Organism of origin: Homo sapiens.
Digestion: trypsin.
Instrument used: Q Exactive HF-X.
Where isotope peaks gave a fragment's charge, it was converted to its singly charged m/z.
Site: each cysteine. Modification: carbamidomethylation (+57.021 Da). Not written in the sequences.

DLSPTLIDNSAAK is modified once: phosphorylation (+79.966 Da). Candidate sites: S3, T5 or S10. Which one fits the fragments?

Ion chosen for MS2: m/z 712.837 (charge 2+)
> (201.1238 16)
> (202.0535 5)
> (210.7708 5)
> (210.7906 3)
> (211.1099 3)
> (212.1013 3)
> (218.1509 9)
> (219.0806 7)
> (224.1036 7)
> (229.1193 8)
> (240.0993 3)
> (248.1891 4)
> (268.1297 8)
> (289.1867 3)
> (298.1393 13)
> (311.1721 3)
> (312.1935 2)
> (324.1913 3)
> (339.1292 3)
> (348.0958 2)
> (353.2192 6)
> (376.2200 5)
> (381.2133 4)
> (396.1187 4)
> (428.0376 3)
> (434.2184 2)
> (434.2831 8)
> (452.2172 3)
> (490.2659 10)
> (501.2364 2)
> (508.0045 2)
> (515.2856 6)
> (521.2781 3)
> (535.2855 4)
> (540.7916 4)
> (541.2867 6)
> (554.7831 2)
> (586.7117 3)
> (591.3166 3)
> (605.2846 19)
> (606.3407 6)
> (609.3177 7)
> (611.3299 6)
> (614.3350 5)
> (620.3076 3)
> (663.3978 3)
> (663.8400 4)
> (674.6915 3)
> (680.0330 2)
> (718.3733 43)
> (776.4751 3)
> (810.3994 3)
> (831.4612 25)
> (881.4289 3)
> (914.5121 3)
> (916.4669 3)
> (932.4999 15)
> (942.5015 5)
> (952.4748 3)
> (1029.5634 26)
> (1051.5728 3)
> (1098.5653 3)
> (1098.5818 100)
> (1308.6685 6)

The site of modification is S3; the peptide is DLS[+79.9663]PTLIDNSAAK. There is a fit between y10^2+ at 515.2856, y9 at 932.4999 and y10 at 1029.5634 and S3, and none between y10^2+ at 515.2856, y9 at 932.4999 and y10 at 1029.5634 and T5. S3, not S10, is consistent with y7 at 718.3733, y8 at 831.4612 and y10 at 1029.5634.

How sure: 99%
Interpreted peaks: 218.1509 y2, 289.1867 y3, 376.2200 y4, 490.2659 y5, 605.2846 y6, 718.3733 y7, 831.4612 y8, 932.4999 y9, 1029.5634 y10, 515.2856 y10^2+, 229.1193 b2, 396.1187 b3, 1098.5818 y11-H3PO4, 606.3407 y12-H3PO4^2+, 211.1099 b2-H2O, 298.1393 b3-H3PO4, 201.1238 a2, 312.1935 internal PTL